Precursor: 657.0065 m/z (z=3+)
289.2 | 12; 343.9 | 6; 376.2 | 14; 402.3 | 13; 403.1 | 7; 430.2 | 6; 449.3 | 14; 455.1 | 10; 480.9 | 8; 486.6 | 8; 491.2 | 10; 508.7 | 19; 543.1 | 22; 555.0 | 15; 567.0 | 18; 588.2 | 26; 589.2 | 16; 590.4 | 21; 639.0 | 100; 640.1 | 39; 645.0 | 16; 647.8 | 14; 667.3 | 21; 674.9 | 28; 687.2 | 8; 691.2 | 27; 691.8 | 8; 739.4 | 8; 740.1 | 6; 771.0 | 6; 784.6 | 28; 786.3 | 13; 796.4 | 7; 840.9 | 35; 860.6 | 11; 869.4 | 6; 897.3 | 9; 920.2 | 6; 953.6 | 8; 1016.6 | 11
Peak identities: 289.2 y(2), 402.3 y(3), 430.2 b(2), 508.7 b(8)^2, 590.4 b(9)^2, 691.8 b(11)^2, 784.6 b(12)^2, 840.9 b(13)^2, 869.4 b(7)-H2O, 953.6 y(7), 1016.6 b(8)
Candidates, best first:
* (tmt)-TVAEGVTEYMAWLNR 90%
Modifications: a TMT 6/10/11-plex tag on the N-terminus | Chemical formula: C85[13C]4H138N21[15N]O26S | Mass error: -0.1 ppm | Share of listed intensity explained: 25% | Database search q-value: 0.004 | Organism: Escherichia coli | Measured neutral mass: 1967.998 Da | Order not fixed by the main ion series: T1-V2, A3-E8, M10-A11, N14-R15

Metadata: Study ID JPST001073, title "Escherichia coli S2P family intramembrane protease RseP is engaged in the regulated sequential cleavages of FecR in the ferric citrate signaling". Organism: Escherichia coli. The study searched for new substrates and physiological roles of the E. coli intramembrane protease RseP. Membrane fractions from a ΔrseA ΔrseP strain expressing wild-type RseP or the proteolytically inactive RseP(E23Q) (three biological replicates each) were compared by TMT 6-plex quantitative proteomics. Sample details: strain: K-12 ΔrseA ΔrseP (KK377); material: cells; extract: membrane fraction; medium: L broth with 0.4% glucose, 1 mM IPTG, 1 mM cAMP; time: mid-log phase; method: TMT 6-plex, SPS-MS3, Orbitrap Fusion Lumos, CID ion trap MS2; tmt channels: RseP wild type and RseP(E23Q) mutant, 3 replicates each. enzyme=trypsin. Expect fragment mass errors of up to 0.5 m/z.